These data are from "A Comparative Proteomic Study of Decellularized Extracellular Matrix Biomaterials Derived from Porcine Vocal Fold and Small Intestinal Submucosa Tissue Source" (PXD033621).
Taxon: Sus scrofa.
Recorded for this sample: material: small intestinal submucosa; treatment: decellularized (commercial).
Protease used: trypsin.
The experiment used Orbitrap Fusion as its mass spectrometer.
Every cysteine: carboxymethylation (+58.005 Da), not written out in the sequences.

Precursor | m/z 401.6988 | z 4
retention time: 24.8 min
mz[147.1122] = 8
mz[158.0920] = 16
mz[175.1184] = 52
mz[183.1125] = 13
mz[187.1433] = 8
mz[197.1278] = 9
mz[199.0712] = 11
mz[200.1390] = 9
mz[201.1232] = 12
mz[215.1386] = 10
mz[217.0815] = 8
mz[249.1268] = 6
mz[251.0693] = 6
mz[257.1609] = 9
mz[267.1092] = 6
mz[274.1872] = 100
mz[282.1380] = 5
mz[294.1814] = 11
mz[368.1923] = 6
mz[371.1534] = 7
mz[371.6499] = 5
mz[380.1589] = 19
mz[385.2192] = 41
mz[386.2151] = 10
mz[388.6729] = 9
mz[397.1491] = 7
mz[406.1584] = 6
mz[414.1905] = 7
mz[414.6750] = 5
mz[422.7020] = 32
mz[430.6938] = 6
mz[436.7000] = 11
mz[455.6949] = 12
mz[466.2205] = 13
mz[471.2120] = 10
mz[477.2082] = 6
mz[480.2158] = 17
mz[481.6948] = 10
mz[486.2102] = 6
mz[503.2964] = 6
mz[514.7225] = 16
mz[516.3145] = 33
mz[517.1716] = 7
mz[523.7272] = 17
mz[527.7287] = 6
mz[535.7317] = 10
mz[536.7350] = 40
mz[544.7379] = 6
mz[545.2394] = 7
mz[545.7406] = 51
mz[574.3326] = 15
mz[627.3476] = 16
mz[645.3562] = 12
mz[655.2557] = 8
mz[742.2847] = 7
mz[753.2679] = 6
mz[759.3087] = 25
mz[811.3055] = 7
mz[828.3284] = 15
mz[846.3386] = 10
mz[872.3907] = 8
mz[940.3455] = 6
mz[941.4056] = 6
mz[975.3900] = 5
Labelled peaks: y2 274.1872, y1 175.1184, y3-H2O 385.2192, y4 516.3145, b6 759.3087, b6++ 380.1589, b8++ 480.2158, y1-NH3 158.0920, y5-H2O 627.3476, internal-IS-H2O 183.1125, y5 645.3562, internal-IS 201.1232, b7++ 436.7000, internal-ES-H2O 199.0712, b9-H2O++ 535.7317, b8-H2O++ 471.2120, y2-NH3 257.1609, internal-ES 217.0815, b7 872.3907, internal-HESM[Dioxidation] 517.1716, b6-H2O++ 371.1534, b9++ isotope 545.2394, b6-NH3 742.2847, internal-SM[Dioxidation] 251.0693, b9++ 544.7379, internal-HE 267.1092, b8-H2O 941.4056
Suggested sequence: NKHESM[Dioxidation]ISELEVR
Probability correct: 0.80
Neutral mass: 1602.766 Da